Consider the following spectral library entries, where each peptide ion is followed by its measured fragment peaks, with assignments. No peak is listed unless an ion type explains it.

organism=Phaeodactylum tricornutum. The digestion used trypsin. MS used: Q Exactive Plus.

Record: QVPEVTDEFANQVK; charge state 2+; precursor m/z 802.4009
120.081 22 imm(F)
129.102 31 y1-H2O
130.086 10 y1-NH3
147.112 17 y1
173.127 5 int. VT-CO
183.112 49 int. VT-H2O
197.128 7 int. VP
199.107 32 int. PE-CO
200.139 100 a2
201.122 10 int. VT
210.123 20 b2-H2O
211.106 6 b2-NH3
227.102 83 int. PE
228.133 27 b2
246.179 9 y2
308.160 5 b3-NH3
326.170 31 int. VPE
374.237 5 y3
488.281 12 y4
542.240 11 int. PEVTD
559.318 14 y5
679.829 5 y12-H2O 2+
688.835 20 y12 2+
706.388 15 y6
835.433 16 y7
950.454 20 y8
1051.501 42 y9
1150.572 28 y10
1279.620 12 y11
1359.627 8 y12-NH3
1376.666 55 y12
Probability correct: 99%

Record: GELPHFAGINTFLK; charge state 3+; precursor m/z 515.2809
110.071 76 imm(H)
120.080 87 imm(F)
129.102 36 y1-H2O
130.086 26 y1-NH3
147.112 39 y1
159.076 100 a2
187.070 75 b2
200.139 11 int. IN-CO
207.124 20 int. PH-CO
216.097 11 int. NT
221.127 6 int. TF-CO
228.133 6 int. IN
235.118 90 int. PH
242.185 5 y2-H2O
249.122 7 int. TF
257.138 21 int. HF-CO
260.196 31 y2
285.132 26 int. HF
345.154 5 int. NTF-H2O
348.201 9 int. LPH
363.164 7 int. NTF
382.184 9 int. PHF
407.264 17 y3
453.221 5 int. PHFA
508.310 13 y4
510.244 9 b10-NH3 2+
574.312 27 y10 2+
605.321 10 y5-NH3
622.353 25 y5
622.840 8 y11 2+
734.355 7 b7-H2O
792.459 19 y7
809.384 8 b8
863.495 39 y8
1010.562 41 y9
1147.617 9 y10
Probability correct: 99%